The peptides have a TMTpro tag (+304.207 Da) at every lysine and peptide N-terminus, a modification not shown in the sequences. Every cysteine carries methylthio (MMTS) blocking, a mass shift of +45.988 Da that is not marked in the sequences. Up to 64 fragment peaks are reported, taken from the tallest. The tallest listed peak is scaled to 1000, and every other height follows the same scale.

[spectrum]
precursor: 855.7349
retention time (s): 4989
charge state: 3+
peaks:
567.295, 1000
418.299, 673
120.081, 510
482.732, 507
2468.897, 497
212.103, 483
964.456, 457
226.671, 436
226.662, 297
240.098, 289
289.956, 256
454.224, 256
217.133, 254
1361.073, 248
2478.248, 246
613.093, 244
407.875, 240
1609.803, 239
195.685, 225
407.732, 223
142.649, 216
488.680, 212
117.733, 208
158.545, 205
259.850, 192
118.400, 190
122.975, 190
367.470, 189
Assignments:
  418.299 b1 +I
  567.295 b2 +C
  964.456 b6
  120.081 imm(F)
Potential peptides:
  ICPQDGMEAIPNPFIQQQDA [60%]
  other [40%]
Observed mass: 2564.183 Da

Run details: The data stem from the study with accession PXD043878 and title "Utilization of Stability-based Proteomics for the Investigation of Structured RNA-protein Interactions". Organism: Homo sapiens. LNCaP nuclear lysates treated with RNA ligands; SPROX, TPP or triple helix pulldown; iFASP digestion, TMT 16-plex labelling, offline C18 cleanup; LC-MS/MS on Orbitrap Exploris 480. Conditions of this sample: strain: LNCaP; material: nuclear lysate. The proteins underwent trypsin digestion. These are HCD spectra acquired on Orbitrap Exploris 480.